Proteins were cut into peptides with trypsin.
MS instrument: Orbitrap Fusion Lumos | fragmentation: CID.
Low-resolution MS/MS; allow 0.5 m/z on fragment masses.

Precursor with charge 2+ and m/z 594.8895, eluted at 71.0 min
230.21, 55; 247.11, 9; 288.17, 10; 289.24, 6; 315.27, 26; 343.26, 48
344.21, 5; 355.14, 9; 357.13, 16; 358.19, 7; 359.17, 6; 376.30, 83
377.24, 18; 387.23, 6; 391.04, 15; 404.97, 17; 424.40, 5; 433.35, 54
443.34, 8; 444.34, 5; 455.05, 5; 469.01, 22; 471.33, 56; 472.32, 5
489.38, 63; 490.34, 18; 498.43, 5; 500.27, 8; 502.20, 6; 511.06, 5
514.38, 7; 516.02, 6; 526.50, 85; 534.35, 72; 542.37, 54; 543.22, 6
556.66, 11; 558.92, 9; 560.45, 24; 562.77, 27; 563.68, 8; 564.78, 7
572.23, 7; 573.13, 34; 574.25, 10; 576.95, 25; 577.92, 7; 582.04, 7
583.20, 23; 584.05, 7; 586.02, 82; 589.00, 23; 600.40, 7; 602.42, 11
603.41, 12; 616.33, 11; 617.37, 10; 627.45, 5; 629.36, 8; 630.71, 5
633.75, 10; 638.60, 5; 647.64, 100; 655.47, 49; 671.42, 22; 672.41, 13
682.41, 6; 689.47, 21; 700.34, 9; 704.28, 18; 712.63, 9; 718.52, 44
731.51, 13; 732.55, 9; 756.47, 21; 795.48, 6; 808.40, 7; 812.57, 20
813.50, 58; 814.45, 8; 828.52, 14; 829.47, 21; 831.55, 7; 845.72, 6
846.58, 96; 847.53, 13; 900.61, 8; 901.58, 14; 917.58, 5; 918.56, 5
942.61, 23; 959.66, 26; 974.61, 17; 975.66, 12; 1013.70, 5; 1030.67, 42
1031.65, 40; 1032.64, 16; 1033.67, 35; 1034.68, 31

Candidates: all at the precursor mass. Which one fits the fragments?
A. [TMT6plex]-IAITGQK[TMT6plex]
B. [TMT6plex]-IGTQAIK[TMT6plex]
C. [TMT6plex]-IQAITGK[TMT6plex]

The peptide is [TMT6plex]-IQAITGK[TMT6plex] (C). Compare the matched b and y ions: 4 for A, 8 for B and 12 for C.

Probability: 0.85
Next best: [TMT6plex]-LQALTGK[TMT6plex], probability 0.15
Labelled peaks (first sequence): 647.64 y4+, 846.58 y6+, 376.30 y1+, 586.02 parent-H2O++, 534.35 y3+, 813.50 b6+, 471.33 b2+, 542.37 b3+, 433.35 y2+, 655.47 b4+, 343.26 b1+, 718.52 y5+, 315.27 a1+, 829.47 y6-NH3+, 756.47 b5+, 377.24 y1+ iso1, 828.52 y6-H2O+, 847.53 y6+ iso1, 443.34 a2+, 814.45 b6+ iso1, 514.38 a3+, 795.48 b6-H2O+, 543.22 b3+ iso1, 627.45 a4+, 472.32 b2+ iso1